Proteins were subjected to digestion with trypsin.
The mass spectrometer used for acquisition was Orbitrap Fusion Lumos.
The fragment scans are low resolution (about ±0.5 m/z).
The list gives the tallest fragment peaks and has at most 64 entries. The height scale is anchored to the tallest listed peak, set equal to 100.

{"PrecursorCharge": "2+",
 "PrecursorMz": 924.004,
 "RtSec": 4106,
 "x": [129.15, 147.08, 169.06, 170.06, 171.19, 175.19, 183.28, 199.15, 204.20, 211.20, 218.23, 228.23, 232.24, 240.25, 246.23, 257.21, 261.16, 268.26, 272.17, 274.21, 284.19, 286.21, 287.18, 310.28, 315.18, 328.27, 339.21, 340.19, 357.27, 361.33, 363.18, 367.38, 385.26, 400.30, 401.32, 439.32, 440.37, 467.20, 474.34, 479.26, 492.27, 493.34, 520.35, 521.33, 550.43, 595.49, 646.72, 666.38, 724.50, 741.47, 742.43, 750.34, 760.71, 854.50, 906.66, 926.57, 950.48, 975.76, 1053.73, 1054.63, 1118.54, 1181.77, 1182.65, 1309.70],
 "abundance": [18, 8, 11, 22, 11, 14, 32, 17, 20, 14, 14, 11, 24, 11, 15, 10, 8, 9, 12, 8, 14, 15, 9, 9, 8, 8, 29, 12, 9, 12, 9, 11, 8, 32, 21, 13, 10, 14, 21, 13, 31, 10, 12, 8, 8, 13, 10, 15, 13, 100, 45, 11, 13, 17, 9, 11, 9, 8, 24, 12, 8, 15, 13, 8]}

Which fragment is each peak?
175.19 [y(1) +R], 232.24 [y(2) +G], 361.33 [y(3) +E], 474.34 [y(4) +L], 741.47 [y(7) +PAV], 854.50 [y(8) +I], 1053.73 [y(10) +QA], 1181.77 [y(11) +Q], 1309.70 [y(12) +Q], 760.71 [y(14)^2 +PI], 328.27 [b(3) +EPT], 666.38 [b(6) +PIQ], 724.50 [y(7)-NH3], 310.28 [b(3)-H2O], 520.35 [b(5)-H2O], 199.15 [a(2)], 742.43 [y(7) M+1], 1054.63 [y(10) M+1], 1182.65 [y(11) M+1]

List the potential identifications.
EPTPIQQQAIPAVLEGR, near certain

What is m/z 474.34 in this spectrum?
At m/z 474.34: y(4), corresponding to the last 4 residues (LEGR), charge 1+.

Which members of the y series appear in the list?
y1, y2, y3, y4, y7, y8, y10, y11, y12 and y14.

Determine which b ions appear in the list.
b3 and b6.

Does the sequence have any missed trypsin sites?
No missed sites.